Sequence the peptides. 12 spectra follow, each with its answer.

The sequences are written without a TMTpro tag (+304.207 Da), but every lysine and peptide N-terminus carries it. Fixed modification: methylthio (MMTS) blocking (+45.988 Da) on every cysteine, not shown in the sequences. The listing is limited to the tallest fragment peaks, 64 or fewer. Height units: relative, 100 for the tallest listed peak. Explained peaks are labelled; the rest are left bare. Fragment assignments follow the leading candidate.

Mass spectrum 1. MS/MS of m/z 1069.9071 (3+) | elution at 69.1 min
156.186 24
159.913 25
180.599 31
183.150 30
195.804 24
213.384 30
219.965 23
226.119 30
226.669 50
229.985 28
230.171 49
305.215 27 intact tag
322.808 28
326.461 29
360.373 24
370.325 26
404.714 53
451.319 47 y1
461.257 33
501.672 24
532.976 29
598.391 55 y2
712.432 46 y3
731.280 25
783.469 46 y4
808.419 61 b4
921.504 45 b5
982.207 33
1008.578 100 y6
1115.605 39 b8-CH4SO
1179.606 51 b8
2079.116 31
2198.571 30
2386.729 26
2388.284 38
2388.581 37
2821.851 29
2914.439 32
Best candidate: M(+15.99)ENILSGNPLLNLTGPSQPQANFK (very likely, 90%)
Chemical formula: C129[13C]14H233N33[15N]4O43S
Monoisotopic mass: 3206.7255 Da
Bond coverage: 8 of 23
Source protein: Spliceosome-associated protein CWC15 homolog (CWC15, Q9P013)

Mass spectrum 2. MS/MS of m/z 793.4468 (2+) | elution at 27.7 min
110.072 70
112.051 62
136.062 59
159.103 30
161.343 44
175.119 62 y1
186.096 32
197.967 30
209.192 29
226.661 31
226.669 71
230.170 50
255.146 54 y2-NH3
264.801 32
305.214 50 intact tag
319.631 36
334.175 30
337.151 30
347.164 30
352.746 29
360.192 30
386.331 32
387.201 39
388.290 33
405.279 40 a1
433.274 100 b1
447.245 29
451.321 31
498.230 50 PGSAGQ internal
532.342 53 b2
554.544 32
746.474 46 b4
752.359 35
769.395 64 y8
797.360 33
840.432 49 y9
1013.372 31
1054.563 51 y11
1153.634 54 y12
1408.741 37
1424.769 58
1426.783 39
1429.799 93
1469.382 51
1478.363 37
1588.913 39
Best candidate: QVLTAPGSAGQPR (very likely, 90%)
Chemical formula: C62[13C]7H117N19[15N]2O21
Monoisotopic mass: 1584.8908 Da
Bond coverage: 5 of 12
Source protein: Kelch domain-containing protein 4 (KLHDC4, Q8TBB5)

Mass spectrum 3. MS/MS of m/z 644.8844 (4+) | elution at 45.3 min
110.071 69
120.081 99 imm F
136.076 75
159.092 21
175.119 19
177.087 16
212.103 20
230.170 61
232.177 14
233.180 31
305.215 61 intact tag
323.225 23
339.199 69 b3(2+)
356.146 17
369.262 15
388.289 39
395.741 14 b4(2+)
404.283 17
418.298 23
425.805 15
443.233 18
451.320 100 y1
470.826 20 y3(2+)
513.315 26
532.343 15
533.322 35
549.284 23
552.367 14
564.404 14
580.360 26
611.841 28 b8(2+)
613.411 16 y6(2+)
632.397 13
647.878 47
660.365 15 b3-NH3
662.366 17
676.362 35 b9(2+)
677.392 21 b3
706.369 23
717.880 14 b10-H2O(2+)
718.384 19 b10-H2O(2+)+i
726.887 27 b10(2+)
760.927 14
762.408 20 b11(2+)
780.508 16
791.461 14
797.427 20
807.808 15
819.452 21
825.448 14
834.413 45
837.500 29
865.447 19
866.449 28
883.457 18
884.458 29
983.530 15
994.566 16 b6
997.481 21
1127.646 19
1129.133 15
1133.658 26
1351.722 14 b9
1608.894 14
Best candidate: RTDIFGVEETAIGKK (near certain, 99%)
Chemical formula: C97[13C]21H197N23[15N]6O33
Monoisotopic mass: 2575.5155 Da
Bond coverage: 9 of 14
Source protein: Splicing factor 3A subunit 1 (SF3A1, Q15459)

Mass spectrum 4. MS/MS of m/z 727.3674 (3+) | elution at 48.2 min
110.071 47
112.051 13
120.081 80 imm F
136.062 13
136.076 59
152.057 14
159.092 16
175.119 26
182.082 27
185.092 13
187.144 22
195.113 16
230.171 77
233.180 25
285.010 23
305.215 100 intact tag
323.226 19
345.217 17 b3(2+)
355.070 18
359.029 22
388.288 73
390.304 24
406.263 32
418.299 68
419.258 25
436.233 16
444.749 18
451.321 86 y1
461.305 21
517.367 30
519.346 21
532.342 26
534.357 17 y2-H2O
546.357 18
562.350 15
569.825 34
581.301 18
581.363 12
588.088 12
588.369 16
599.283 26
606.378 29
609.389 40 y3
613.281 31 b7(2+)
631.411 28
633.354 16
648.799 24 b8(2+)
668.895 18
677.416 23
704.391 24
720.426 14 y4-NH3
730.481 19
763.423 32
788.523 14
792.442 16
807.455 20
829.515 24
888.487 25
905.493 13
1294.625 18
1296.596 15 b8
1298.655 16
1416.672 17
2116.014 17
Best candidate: RLDECEEAFQGTK (very likely, 90%)
Chemical formula: C80[13C]14H152N20[15N]4O30S2
Monoisotopic mass: 2179.0899 Da
Bond coverage: 5 of 12
Source protein: Proteasome activator complex subunit 3 (PSME3, P61289)

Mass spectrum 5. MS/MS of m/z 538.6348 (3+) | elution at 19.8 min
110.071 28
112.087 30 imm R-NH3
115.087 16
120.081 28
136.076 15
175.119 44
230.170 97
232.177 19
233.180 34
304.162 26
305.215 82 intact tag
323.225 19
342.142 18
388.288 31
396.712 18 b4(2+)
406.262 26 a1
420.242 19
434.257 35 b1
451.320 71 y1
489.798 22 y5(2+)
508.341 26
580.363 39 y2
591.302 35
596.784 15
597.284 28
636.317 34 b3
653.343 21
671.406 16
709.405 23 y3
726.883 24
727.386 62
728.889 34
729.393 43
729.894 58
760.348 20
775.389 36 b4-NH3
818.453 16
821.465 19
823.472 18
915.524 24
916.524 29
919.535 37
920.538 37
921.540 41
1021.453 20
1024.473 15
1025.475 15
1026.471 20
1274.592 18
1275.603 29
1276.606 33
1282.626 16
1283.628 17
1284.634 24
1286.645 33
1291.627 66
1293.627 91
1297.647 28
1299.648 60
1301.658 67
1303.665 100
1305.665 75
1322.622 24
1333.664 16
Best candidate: ESDRLEEK (very likely, 90%)
Chemical formula: C56[13C]14H118N14[15N]4O24
Monoisotopic mass: 1612.8917 Da
Bond coverage: 6 of 7
Source protein: LIM and calponin homology domains-containing protein 1 (LIMCH1, Q9UPQ0)

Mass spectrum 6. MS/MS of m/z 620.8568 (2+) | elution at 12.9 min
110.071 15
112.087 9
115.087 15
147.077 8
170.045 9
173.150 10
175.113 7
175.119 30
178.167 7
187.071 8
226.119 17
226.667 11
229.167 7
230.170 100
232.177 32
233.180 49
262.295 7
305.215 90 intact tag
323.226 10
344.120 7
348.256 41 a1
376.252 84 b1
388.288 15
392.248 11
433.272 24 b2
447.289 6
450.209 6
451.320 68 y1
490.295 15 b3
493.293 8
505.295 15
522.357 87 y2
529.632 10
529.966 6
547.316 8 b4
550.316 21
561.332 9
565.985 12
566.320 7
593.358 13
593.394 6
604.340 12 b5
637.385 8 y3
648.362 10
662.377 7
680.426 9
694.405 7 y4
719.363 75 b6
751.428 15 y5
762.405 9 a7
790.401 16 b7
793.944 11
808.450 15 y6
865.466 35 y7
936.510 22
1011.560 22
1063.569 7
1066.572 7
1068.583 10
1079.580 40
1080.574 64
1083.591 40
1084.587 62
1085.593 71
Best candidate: AGGGGDAK (near certain, 99%)
Chemical formula: C40[13C]14H91N11[15N]4O17
Monoisotopic mass: 1239.7068 Da
Bond coverage: 7 of 7
Source protein: Hepatocyte nuclear factor 3-alpha (FOXA1, P55317)

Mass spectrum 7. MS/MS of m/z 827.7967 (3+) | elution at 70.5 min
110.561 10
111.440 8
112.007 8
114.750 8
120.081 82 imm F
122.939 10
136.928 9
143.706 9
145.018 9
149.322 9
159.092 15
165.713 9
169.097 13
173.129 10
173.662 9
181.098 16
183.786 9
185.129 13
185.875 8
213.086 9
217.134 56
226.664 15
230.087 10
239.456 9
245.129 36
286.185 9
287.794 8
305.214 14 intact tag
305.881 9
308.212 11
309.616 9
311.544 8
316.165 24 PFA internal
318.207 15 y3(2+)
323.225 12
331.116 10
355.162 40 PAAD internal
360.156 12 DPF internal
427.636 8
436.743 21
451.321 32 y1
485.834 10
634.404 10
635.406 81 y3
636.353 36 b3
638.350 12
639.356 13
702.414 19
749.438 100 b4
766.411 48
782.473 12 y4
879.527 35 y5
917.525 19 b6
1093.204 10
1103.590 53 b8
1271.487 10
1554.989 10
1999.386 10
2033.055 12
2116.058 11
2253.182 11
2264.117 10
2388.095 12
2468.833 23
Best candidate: TTELPAADPFALAPFPSK (very likely, 90%)
Chemical formula: C104[13C]14H183N21[15N]4O32
Monoisotopic mass: 2480.3812 Da
Bond coverage: 8 of 17
Source protein: Uncharacterized protein FLJ45252 (Q6ZSR9)

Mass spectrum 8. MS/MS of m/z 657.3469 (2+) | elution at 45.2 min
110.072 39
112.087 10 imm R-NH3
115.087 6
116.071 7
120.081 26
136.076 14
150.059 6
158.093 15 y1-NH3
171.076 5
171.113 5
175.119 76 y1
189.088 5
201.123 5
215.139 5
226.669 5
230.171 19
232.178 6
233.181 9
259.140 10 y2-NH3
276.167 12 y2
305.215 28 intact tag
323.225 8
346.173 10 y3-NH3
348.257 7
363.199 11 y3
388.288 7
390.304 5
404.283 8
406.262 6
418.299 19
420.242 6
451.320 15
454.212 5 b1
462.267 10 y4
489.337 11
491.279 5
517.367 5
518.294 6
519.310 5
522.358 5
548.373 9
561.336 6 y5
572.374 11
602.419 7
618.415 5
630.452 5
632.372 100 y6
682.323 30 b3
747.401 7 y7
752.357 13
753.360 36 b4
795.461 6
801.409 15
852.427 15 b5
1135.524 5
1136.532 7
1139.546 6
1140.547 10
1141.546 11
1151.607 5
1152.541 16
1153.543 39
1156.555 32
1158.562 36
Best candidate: CLDAVVSTR (near certain, 99%)
Chemical formula: C48[13C]7H97N13[15N]2O17S2
Monoisotopic mass: 1312.6804 Da
Bond coverage: 8 of 8
Source protein: Cullin-associated NEDD8-dissociated protein 1 (CAND1, Q86VP6)

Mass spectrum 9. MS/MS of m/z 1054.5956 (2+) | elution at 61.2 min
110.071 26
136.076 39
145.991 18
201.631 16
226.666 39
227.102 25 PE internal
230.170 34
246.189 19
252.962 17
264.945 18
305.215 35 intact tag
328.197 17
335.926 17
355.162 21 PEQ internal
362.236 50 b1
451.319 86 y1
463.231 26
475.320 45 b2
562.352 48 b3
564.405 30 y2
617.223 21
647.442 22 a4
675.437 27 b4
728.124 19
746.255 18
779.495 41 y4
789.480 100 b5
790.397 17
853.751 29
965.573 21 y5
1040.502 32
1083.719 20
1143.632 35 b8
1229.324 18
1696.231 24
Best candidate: GISLNPEQWSQLK (near certain, 99%)
Chemical formula: C83[13C]14H156N20[15N]4O27
Monoisotopic mass: 2107.1923 Da
Bond coverage: 9 of 12
Source protein: Activated RNA polymerase II transcriptional coactivator p15 (SUB1, P53999)

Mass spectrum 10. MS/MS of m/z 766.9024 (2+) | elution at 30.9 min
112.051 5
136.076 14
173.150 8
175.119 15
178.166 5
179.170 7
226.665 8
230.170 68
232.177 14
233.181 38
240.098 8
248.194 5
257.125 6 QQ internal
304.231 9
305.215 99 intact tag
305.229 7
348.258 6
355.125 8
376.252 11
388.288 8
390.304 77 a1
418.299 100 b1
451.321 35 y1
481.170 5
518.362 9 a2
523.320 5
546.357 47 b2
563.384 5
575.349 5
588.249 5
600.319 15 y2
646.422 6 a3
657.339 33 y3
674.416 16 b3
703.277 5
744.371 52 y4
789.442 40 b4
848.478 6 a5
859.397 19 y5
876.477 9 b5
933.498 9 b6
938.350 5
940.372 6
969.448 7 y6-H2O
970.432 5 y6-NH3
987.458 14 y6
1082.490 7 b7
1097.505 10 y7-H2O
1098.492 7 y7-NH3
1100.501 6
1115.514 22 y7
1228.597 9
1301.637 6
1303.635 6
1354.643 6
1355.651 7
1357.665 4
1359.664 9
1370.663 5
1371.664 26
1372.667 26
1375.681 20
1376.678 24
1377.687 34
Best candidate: IQQDSGCK (near certain, 99%)
Chemical formula: C51[13C]14H111N13[15N]4O20S2
Monoisotopic mass: 1531.7984 Da
Bond coverage: 7 of 7
Source protein: Far upstream element-binding protein 2 (KHSRP, Q92945)

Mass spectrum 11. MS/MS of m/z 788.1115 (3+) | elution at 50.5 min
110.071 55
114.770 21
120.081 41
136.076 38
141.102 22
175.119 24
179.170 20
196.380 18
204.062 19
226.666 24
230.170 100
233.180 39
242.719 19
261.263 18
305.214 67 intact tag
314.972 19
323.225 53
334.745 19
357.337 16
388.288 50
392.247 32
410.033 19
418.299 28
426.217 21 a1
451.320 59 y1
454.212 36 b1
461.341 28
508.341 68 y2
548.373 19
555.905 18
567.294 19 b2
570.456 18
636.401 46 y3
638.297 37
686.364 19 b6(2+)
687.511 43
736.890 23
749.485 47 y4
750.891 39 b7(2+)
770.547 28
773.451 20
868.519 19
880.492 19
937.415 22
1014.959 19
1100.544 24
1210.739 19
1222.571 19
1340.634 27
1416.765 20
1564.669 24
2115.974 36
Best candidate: CLEEKNEILQGK (near certain, 99%)
Chemical formula: C84[13C]21H179N19[15N]6O30S2
Monoisotopic mass: 2361.3218 Da
Bond coverage: 8 of 11
Source protein: Nuclear mitotic apparatus protein 1 (NUMA1, Q14980)

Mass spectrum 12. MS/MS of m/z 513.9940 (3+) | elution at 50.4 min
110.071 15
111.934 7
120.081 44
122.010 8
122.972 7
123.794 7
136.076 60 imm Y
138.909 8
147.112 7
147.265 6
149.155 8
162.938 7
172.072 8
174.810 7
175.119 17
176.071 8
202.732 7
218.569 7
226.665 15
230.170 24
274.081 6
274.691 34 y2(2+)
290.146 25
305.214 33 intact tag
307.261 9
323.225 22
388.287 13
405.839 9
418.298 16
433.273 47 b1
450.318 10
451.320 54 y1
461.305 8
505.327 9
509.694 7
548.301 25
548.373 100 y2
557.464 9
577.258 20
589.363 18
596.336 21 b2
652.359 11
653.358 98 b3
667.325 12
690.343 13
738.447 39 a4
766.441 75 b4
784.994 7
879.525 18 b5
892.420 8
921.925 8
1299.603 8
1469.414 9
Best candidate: QYGLILPK (near certain, 99%)
Chemical formula: C61[13C]14H124N12[15N]4O17
Monoisotopic mass: 1538.9681 Da
Bond coverage: 7 of 7
Source protein: Nuclear speckle splicing regulatory protein 1 (NSRP1, Q9H0G5)

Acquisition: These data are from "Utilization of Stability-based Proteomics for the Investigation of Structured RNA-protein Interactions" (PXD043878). The sample was obtained from Homo sapiens. Sample conditions: strain: LNCaP; material: nuclear lysate. Digested with trypsin. Fragment spectra were generated by HCD and measured on Orbitrap Exploris 480.